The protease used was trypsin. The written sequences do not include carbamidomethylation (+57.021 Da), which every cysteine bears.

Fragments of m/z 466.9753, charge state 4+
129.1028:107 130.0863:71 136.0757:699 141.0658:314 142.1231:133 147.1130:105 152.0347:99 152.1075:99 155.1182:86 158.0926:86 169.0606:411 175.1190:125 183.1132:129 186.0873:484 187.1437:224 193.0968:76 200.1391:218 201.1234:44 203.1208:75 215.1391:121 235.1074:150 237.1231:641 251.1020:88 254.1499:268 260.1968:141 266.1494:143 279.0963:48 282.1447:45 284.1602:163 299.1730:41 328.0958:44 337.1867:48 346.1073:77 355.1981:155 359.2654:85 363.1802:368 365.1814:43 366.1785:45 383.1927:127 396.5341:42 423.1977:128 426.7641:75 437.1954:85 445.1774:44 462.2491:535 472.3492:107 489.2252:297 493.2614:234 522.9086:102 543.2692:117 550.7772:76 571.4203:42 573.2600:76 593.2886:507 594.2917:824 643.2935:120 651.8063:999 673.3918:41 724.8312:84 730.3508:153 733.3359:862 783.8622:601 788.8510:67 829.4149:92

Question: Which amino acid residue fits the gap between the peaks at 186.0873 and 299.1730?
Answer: Observed 113.0857, residue mass 113.0841, matched to leucine or isoleucine (L/I).

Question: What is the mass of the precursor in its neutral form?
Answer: Result 1863.872 Da; calc: (m/z − 1.00728) × 4.

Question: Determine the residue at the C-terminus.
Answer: Arginine [R].

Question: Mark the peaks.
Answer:
175.1190 → y1 +R
363.1802 → y3 +MG
462.2491 → y4 +V
593.2886 → y5 +M
730.3508 → y6 +H
829.4149 → y7 +V
493.2614 → y8++ +R
550.7772 → y9++ +D
594.2917 → y10++ +S
396.5341 → y10+++
651.8063 → y11++ +D
733.3359 → y12++ +Y
489.2252 → y12+++
783.8622 → y13++ +T
522.9086 → y13+++
186.0873 → b2 +AN
299.1730 → b3 +L
643.2935 → y11-NH3++
724.8312 → y12-NH3++
169.0606 → b2-NH3
282.1447 → b3-NH3
383.1927 → b4-NH3
158.0926 → a2
187.1437 → int. LT-CO
215.1391 → int. LT
251.1020 → int. YD-CO
279.0963 → int. YD
136.0757 → immonium Y

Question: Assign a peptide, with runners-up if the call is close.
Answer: ANLTYDSDRVHMVMGR - 99%

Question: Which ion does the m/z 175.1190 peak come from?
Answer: For m/z 175.1190, the assignment is y1: the last residue (R), charge 1+.

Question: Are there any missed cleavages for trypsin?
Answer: The missed-cleavage count is 1, with no cut after R9.

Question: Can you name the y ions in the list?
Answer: y1, y3, y4, y5, y6, y7, y8, y9, y10, y11, y12 and y13.

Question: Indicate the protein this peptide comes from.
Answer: Outer membrane beta-barrel protein HofC (BB432_07690, A0AAX0RIE3, Helicobacter pylori), residues 179 to 194 (shared; other genes: 15).